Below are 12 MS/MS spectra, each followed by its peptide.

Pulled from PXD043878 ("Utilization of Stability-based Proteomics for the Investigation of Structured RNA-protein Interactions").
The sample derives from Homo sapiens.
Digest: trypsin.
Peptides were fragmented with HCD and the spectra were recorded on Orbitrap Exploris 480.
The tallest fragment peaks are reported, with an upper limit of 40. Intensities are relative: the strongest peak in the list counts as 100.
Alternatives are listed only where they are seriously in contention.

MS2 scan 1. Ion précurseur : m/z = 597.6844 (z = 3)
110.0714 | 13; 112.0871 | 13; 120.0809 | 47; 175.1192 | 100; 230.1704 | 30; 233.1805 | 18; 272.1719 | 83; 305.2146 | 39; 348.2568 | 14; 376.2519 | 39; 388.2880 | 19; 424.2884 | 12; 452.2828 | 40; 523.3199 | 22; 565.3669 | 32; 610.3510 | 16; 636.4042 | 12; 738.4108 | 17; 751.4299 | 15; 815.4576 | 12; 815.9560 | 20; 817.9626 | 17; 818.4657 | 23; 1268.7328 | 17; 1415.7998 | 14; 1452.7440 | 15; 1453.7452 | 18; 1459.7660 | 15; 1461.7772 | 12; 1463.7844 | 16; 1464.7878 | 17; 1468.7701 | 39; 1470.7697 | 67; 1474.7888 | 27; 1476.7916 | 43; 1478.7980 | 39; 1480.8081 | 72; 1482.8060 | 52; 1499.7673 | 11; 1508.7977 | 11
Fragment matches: y1 +R (175.1192), y8 (1268.7328), y9 +F (1415.7998), b1 +(tmtpro)-A (376.2519), b2 +F (523.3199), b3 +S (610.3510), b4 +Q (738.4108), a1 (348.2568), Imm-R-NH3 (112.0871), Imm-F (120.0809), tag ion (305.2146)
Match: (tmtpro)-AFSQFGK(tmtpro)LER
Certainty: 99%
Formula: C70[13C]14H133N17[15N]4O21; Theoretical neutral mass: 1790.0336 Da; Precursor mass error: -1.2 ppm; Cleavages seen: 5 of 9; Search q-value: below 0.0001; Organism: Homo sapiens; Precursor neutral mass: 1790.031 Da

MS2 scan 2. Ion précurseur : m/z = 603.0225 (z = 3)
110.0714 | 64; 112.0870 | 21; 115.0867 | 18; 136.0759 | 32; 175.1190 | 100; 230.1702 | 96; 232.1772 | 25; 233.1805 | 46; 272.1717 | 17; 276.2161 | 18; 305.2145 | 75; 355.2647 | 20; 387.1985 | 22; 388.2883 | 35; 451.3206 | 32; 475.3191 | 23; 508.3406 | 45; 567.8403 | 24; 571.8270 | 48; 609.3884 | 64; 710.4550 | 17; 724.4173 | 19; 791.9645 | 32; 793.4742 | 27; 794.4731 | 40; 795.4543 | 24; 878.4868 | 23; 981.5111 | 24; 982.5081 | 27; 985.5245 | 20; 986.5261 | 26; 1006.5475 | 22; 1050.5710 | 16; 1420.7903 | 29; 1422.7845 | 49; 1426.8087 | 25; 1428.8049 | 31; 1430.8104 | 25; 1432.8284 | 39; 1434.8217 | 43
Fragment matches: y1 +K(tmtpro) (451.3206), y2 +G (508.3406), y3 +T (609.3884), y4 +D (724.4173), y5 +A (795.4543), y6-CH4SO (878.4868), y7-CH4SO (1006.5475), tag ion (305.2145)
Match: (tmtpro)-K(tmtpro)QM(ox)ADTGK(tmtpro)
Certainty: 90%
Formula: C59[13C]21H138N14[15N]6O23S; Theoretical neutral mass: 1806.0491 Da; Precursor mass error: -1.9 ppm; Cleavages seen: 5 of 7; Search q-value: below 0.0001; Organism: Homo sapiens; Precursor neutral mass: 1806.046 Da

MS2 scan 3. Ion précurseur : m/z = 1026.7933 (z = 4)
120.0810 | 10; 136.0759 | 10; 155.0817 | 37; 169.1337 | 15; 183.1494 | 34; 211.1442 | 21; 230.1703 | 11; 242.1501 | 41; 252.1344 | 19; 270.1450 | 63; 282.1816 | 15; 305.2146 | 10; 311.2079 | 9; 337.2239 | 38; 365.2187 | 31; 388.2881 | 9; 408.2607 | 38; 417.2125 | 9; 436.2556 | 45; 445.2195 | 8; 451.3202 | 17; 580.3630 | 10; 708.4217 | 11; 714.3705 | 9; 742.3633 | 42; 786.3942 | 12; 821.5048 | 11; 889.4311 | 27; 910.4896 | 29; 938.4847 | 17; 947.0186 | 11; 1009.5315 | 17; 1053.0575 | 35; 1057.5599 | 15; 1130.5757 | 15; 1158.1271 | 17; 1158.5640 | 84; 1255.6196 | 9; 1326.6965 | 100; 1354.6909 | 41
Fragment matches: y1 +K(tmtpro) (451.3202), y2 +E (580.3630), y3 +Q (708.4217), y4 +L (821.5048), y10++ (947.0186), y12++ +PD (1053.0575), y14++ +PL (1158.1271), b3 +(ac)-AGV (270.1450), b4 +F (417.2125), b11 (1158.5640), b12 +P (1255.6196), b13 +V (1354.6909), b3-H2O (252.1344), a3 (242.1501), a11 (1130.5757), a13 (1326.6965), PLA internal (282.1816), PGPL internal (365.2187), PGPLA internal (436.2556), Imm-F (120.0810), Imm-Y (136.0759), tag ion (305.2146)
Match: (ac)-AGVFPYRGPGNPVPGPLAPLPDYMSEEK(tmtpro)LQEK(tmtpro)
Certainty: 90%
Formula: C176[13C]14H293N41[15N]4O53S; Theoretical neutral mass: 4103.1687 Da; Precursor mass error: -6.0 ppm; Cleavages seen: 12 of 31; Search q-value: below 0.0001; Organism: Homo sapiens; Precursor neutral mass: 4103.144 Da

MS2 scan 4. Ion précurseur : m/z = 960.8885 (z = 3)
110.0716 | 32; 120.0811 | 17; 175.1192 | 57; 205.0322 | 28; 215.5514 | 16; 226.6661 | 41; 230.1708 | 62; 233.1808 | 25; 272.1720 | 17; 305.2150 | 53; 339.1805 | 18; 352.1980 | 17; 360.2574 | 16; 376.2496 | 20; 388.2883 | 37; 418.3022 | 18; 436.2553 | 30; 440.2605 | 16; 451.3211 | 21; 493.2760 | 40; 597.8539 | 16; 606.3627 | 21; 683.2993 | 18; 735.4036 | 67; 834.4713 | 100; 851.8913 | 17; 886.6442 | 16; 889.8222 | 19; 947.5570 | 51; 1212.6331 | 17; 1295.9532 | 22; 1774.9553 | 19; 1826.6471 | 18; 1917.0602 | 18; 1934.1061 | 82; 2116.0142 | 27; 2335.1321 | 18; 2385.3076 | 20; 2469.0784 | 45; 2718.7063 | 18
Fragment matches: y1 +R (175.1192), y15 (1934.1061), b1 +(tmtpro)-M (436.2553), b2 +G (493.2760), b3 +L (606.3627), b4 +E (735.4036), b5 +V (834.4713), b6 +I (947.5570), y15-NH3 (1917.0602), tag ion (305.2150)
Match: (tmtpro)-MGLEVIPVTSTTNK(tmtpro)ITVQQGR
Certainty: 90%
Formula: C113[13C]14H220N30[15N]4O38S; Theoretical neutral mass: 2879.6400 Da; Precursor mass error: +1.3 ppm; Cleavages seen: 7 of 20; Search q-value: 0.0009; Organism: Homo sapiens; Precursor neutral mass: 2879.644 Da

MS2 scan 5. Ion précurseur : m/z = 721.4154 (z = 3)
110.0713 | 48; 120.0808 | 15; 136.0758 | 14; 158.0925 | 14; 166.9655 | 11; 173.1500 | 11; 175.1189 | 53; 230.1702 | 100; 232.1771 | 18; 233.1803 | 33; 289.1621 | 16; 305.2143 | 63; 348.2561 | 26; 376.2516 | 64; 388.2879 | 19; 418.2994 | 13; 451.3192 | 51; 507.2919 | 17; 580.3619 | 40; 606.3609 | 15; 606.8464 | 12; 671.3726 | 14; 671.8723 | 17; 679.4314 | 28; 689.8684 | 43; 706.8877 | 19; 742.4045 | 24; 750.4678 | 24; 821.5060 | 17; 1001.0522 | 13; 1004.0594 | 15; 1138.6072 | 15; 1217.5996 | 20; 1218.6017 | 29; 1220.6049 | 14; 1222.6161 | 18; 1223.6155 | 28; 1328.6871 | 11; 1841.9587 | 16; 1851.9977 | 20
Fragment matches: y1 +K(tmtpro) (451.3192), y2 +E (580.3619), y3 +V (679.4314), y4 +A (750.4678), y5 +A (821.5060), y8 +GME (1138.6072), b1 +(tmtpro)-A (376.2516), b6++ (606.8464), b7++ +E (671.3726), b8++ +A (706.8877), b9++ +A (742.4045), a1 (348.2561), tag ion (305.2143), b7++ M+1 (671.8723)
Match: (tmtpro)-ASK(tmtpro)EGMEAAVEK(tmtpro)
Certainty: 99%
Formula: C75[13C]21H163N17[15N]6O29S; Theoretical neutral mass: 2161.2234 Da; Precursor mass error: +0.4 ppm; Cleavages seen: 8 of 11; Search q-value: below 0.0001; Organism: Homo sapiens; Precursor neutral mass: 2161.224 Da

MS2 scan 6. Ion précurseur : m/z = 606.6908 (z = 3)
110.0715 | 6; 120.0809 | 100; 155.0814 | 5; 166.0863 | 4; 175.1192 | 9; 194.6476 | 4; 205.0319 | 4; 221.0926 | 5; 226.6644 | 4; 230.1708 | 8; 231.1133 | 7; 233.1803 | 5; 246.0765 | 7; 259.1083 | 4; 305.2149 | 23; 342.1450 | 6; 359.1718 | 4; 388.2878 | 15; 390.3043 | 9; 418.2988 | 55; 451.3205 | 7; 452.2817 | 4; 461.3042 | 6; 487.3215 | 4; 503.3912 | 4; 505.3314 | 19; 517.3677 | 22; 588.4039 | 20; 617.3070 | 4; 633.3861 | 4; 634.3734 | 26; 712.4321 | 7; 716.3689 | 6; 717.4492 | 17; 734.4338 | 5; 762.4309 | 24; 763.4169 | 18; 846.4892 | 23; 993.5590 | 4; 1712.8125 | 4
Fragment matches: y1 +F (166.0863), y3 +K(tmtpro)N (712.4321), b1 +(tmtpro)-I (418.2988), b2 +V (517.3677), b3 +A (588.4039), b4 +E (717.4492), b5 +E (846.4892), b6 +F (993.5590), a1 (390.3043), Imm-F (120.0809), tag ion (305.2149)
Match: (tmtpro)-IVAEEFLK(tmtpro)NF
Certainty: 99%
Formula: C74[13C]14H138N14[15N]4O22; Theoretical neutral mass: 1817.0584 Da; Precursor mass error: -4.3 ppm; Cleavages seen: 8 of 9; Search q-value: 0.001; Organism: Homo sapiens; Precursor neutral mass: 1817.051 Da

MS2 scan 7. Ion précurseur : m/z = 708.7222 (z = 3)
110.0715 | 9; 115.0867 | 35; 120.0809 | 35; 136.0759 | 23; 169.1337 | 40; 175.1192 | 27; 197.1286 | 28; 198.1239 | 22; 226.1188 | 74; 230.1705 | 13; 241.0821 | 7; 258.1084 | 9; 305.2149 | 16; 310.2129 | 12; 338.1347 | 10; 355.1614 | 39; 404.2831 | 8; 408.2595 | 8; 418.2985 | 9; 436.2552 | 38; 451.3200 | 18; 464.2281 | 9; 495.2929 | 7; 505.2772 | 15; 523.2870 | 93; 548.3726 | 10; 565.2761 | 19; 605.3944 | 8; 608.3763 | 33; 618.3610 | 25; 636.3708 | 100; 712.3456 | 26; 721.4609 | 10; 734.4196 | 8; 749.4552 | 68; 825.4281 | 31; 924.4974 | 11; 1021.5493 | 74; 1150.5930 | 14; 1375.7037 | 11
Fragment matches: y1 +R (175.1192), y4 +GTM (464.2281), y5 +T (565.2761), y6 +F (712.3456), y7 +L (825.4281), y8 +V (924.4974), y9 +P (1021.5493), y10 +E (1150.5930), y12 +PQ (1375.7037), b1 +(tmtpro)-M (436.2552), b2 +S (523.2870), b3 +I (636.3708), b4 +I (749.4552), b2-H2O (505.2772), b3-H2O (618.3610), a1 (408.2595), a2 (495.2929), a3 (608.3763), a4 (721.4609), PV-CO internal (169.1337), PV internal (197.1286), PQ-CO internal (198.1239), PQ internal (226.1188), QE internal (258.1084), PVL internal (310.2129), PQE internal (355.1614), Imm-F (120.0809), tag ion (305.2149)
Match: (tmtpro)-MSIIPQEPVLFTGTMR
Certainty: 99%
Formula: C89[13C]7H159N21[15N]2O26S2; Theoretical neutral mass: 2123.1444 Da; Precursor mass error: +0.2 ppm; Cleavages seen: 12 of 15; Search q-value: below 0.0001; Organism: Homo sapiens; Precursor neutral mass: 2123.145 Da

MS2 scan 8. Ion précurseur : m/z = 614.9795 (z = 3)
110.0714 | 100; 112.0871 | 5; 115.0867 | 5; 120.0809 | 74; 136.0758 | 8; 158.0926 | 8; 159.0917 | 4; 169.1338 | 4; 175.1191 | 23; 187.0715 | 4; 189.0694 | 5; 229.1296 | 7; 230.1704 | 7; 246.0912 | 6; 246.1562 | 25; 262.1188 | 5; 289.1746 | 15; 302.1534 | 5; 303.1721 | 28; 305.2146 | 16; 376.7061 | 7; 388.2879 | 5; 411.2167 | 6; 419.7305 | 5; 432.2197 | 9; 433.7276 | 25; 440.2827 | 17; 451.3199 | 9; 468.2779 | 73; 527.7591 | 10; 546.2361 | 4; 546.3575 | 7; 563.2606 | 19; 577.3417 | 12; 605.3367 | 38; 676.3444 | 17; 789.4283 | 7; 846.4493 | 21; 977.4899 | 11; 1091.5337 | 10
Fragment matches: y1 +R (175.1191), y2 +A (246.1562), y4 +GE (432.2197), y5 +M (563.2606), y6 +L (676.3444), y7 +L (789.4283), y8 +G (846.4493), y9 +M (977.4899), y10 +N (1091.5337), b1 +(tmtpro)-Y (468.2779), b2 +H (605.3367), b2++ (303.1721), b3++ +F (376.7061), b4++ +N (433.7276), b6++ +MG (527.7591), y1-NH3 (158.0926), y2-NH3 (229.1296), y5-NH3 (546.2361), a1 (440.2827), a2 (577.3417), GE internal (187.0715), MG internal (189.0694), NM internal (246.0912), FN internal (262.1188), MGL internal (302.1534), Imm-H (110.0714), Imm-R-NH3 (112.0871), Imm-F (120.0809), Imm-Y (136.0758), tag ion (305.2146)
Match: (tmtpro)-YHFNMGLLMGEAR
Certainty: 99%
Formula: C76[13C]7H128N20[15N]2O21S2; Theoretical neutral mass: 1841.9241 Da; Precursor mass error: -4.0 ppm; Cleavages seen: 11 of 12; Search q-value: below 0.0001; Organism: Homo sapiens; Precursor neutral mass: 1841.917 Da

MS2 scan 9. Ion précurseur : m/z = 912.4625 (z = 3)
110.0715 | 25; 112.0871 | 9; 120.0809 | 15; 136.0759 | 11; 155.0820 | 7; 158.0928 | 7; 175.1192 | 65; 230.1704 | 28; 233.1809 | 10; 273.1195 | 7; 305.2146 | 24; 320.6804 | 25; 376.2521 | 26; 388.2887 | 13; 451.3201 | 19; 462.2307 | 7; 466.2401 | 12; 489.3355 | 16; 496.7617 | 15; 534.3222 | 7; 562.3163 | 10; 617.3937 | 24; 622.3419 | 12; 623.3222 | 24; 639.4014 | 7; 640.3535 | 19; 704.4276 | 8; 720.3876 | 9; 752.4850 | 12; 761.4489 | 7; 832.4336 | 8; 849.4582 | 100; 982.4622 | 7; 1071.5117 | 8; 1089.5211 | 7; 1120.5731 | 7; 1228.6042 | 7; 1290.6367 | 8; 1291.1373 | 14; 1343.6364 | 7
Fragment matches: y1 +R (175.1192), y5 (640.3535), y5++ (320.6804), b1 +(tmtpro)-A (376.2521), b2 +L (489.3355), b3 +Q (617.3937), b4 +S (704.4276), b5 +G (761.4489), b9 (1120.5731), y1-NH3 (158.0928), y2-NH3 (273.1195), y5-H2O (622.3419), y8-NH3 (982.4622), y10-NH3 (1228.6042), y11-NH3 (1343.6364), PPRD internal (466.2401), Imm-R-NH3 (112.0871), Imm-F (120.0809), tag ion (305.2146)
Match: (tmtpro)-ALQSGQCAGAALDVFTEEPPRDR
Certainty: 90%
Formula: C110[13C]7H188N32[15N]2O39S; Theoretical neutral mass: 2734.3669 Da; Precursor mass error: -0.5 ppm; Cleavages seen: 8 of 22; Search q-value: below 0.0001; Organism: Homo sapiens; Precursor neutral mass: 2734.366 Da

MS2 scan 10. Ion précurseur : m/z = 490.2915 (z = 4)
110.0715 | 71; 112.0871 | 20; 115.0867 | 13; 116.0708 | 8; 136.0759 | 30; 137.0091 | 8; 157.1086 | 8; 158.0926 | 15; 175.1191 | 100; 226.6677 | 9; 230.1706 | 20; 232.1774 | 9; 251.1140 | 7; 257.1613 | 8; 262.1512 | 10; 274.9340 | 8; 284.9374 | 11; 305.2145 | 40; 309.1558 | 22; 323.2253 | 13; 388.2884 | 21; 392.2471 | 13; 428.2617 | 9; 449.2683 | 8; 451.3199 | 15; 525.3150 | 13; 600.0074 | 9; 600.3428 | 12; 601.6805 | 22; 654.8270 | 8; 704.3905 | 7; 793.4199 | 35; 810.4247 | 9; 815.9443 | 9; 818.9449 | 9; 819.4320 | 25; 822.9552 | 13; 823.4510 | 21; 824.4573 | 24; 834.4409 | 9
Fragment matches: y1 +R (175.1191), y7 (793.4199), b1 +(tmtpro)-S (392.2471), b2 +G (449.2683), y1-H2O (157.1086), y1-NH3 (158.0926), y2-NH3 (257.1613), Imm-R-NH3 (112.0871), Imm-Y (136.0759), tag ion (305.2145)
Match: (tmtpro)-SGQRK(tmtpro)PATSYVR
Certainty: 90%
Formula: C73[13C]14H146N22[15N]4O24; Theoretical neutral mass: 1957.1354 Da; Precursor mass error: +0.7 ppm; Cleavages seen: 4 of 11; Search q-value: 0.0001; Organism: Homo sapiens; Precursor neutral mass: 1957.137 Da

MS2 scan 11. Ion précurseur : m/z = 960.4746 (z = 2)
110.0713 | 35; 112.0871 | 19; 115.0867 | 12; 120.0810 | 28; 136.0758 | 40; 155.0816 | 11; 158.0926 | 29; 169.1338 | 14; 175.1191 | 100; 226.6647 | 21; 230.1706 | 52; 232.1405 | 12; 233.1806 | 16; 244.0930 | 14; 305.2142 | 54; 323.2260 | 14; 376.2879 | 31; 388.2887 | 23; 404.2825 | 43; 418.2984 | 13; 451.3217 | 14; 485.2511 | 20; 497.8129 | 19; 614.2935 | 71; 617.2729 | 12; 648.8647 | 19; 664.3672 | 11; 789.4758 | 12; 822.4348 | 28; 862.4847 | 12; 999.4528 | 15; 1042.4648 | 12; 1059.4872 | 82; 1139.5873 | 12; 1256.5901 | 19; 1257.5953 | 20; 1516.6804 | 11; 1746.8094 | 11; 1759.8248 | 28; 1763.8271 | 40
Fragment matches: y1 +R (175.1191), y3 +FY (485.2511), y4 +E (614.2935), y8 (999.4528), y11 +GTV (1256.5901), y13 +ME (1516.6804), b1 +(tmtpro)-V (404.2825), b3 +ME (664.3672), b5 +GT (822.4348), y1-NH3 (158.0926), a1 (376.2879), QD internal (244.0930), Imm-R-NH3 (112.0871), Imm-F (120.0810), Imm-Y (136.0758), tag ion (305.2142), y11 M+1 (1257.5953)
Match: (tmtpro)-VMEGTVAAQDEFYR
Certainty: 99%
Formula: C78[13C]7H131N19[15N]2O27S; Theoretical neutral mass: 1918.9420 Da; Precursor mass error: -3.8 ppm; Cleavages seen: 7 of 13; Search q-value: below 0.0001; Organism: Homo sapiens; Precursor neutral mass: 1918.935 Da

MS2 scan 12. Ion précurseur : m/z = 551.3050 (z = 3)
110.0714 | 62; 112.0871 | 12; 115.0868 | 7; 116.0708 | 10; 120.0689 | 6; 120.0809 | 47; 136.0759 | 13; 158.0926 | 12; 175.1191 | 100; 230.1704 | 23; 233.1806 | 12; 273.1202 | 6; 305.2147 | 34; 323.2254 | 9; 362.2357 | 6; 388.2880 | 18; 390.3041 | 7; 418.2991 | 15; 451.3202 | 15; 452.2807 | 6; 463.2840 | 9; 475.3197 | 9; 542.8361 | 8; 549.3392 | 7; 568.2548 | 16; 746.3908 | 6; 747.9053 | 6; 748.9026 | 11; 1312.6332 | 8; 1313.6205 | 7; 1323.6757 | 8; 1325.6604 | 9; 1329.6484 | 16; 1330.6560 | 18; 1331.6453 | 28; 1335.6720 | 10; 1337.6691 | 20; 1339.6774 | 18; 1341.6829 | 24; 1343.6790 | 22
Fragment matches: y1 +R (175.1191), y4 +FMD (568.2548), b1 +(tmtpro)-F (452.2807), b4++ +AK(tmtpro)E (542.8361), y1-NH3 (158.0926), y2-NH3 (273.1202), Imm-R-NH3 (112.0871), Imm-F (120.0809), tag ion (305.2147)
Match: (tmtpro)-FAK(tmtpro)EFMDR
Certainty: 90%
Formula: C63[13C]14H120N14[15N]4O19S; Theoretical neutral mass: 1650.9049 Da; Precursor mass error: -7.1 ppm; Cleavages seen: 3 of 7; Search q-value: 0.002; Organism: Homo sapiens; Precursor neutral mass: 1650.893 Da